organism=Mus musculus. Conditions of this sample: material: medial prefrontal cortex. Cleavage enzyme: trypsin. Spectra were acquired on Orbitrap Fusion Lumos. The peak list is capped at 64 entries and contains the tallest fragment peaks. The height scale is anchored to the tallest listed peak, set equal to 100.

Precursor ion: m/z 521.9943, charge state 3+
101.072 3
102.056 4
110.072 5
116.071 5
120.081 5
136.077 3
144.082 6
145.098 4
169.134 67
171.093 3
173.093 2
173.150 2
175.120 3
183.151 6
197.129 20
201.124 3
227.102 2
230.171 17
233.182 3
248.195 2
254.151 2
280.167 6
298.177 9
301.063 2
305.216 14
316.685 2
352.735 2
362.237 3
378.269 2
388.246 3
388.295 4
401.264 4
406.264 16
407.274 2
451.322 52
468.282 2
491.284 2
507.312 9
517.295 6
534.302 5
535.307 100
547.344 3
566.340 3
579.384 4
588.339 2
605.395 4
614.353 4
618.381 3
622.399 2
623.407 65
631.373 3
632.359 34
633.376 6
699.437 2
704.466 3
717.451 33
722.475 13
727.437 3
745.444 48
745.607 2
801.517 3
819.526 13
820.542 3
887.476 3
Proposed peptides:
1. [TMTpro]-TEPIPVTAK[TMTpro] (confidence 99%)
Elemental formula: C59[13C]14H124N12[15N]4O20
Precursor error: +5.2 ppm
Explained intensity: 81%
Backbone bonds with an ion: 7 of 8
Protein match: Mitochondrial peptide methionine sulfoxide reductase (Msra, Q9D6Y7)
Organism: Mus musculus
Measured neutral mass: 1562.961 Da
Stretches of unproven order: T7-A8
Ions assigned:
101.072 3 ?
102.056 4 immonium E
110.072 5 ?
116.071 5 ?
120.081 5 ?
136.077 3 ?
144.082 6 ?
145.098 4 TA-CO internal
169.134 67 PV-CO internal
171.093 3 ?
173.093 2 TA internal
173.150 2 ?
175.120 3 ?
183.151 6 ?
197.129 20 PV internal
201.124 3 VT internal
227.102 2 EP internal
230.171 17 ?
233.182 3 ?
248.195 2 ?
254.151 2 ?
280.167 6 PVT-H2O internal
298.177 9 PVT internal
301.063 2 ?
305.216 14 whole tag
316.685 2 ?
352.735 2 y(4)-H2O^2
362.237 3 ?
378.269 2 a(1)
388.246 3 ?
388.295 4 ?
401.264 4 y(5)-H2O^2
406.264 16 b(1)
407.274 2 ?
451.322 52 y(1)
468.282 2 ?
491.284 2 ?
507.312 9 a(2)
517.295 6 b(2)-H2O
534.302 5 ?
535.307 100 b(2)
547.344 3 ?
566.340 3 ?
579.384 4 ?
588.339 2 ?
605.395 4 y(3)-H2O
614.353 4 b(3)-H2O
618.381 3 ?
622.399 2 ?
623.407 65 y(3)
631.373 3 ?
632.359 34 b(3)
633.376 6 ?
699.437 2 ?
704.466 3 y(4)-H2O
717.451 33 a(4)
722.475 13 y(4)
727.437 3 b(4)-H2O
745.444 48 b(4)
745.607 2 ?
801.517 3 y(5)-H2O
819.526 13 y(5)
820.542 3 ?
887.476 3 ?